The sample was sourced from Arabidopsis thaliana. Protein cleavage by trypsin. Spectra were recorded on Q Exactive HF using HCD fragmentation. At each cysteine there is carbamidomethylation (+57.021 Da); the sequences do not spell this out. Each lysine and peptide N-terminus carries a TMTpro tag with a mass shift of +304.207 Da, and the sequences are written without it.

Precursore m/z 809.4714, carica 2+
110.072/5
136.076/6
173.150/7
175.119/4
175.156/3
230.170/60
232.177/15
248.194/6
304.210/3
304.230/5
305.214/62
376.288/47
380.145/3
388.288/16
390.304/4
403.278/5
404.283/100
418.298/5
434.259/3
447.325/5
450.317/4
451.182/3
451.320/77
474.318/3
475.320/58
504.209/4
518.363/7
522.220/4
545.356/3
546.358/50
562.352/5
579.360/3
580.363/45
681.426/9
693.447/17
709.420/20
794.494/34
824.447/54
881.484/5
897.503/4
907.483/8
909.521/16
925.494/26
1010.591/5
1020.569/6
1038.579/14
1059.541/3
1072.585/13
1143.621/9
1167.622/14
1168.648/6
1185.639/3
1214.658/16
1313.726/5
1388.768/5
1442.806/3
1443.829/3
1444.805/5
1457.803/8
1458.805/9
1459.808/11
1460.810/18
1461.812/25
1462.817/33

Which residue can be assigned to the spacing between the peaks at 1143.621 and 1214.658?
Observed 71.037, residue mass 71.037, matched to alanine (A).

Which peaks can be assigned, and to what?
404.28 b1; 451.32 y1; 305.21 whole tag; 475.32 b2; 824.45 b5; 546.36 b3; 376.29 a1; 580.36 y2; 794.49 y4; 925.49 b6; 709.42 b4; 693.45 y3; 1214.66 y8; 909.52 y5; 1167.62 b8; 1038.58 b7; 1072.59 y6; 1143.62 y7; 681.43 a4; 907.48 b6-H2O; 518.36 a3; 1020.57 b7-H2O; 136.08 imm. Y; 562.35 y2-H2O; 1010.59 a7; 447.33 a2; 897.50 a6; 451.18 int. AYDT; 380.15 int. YDT

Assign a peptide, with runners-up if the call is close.
VAAYDTIEK (99%)

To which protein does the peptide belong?
ATP sulfurylase 2 (APS2, Q43870), residues 404 to 412 (other genes whose proteins hold it: 1).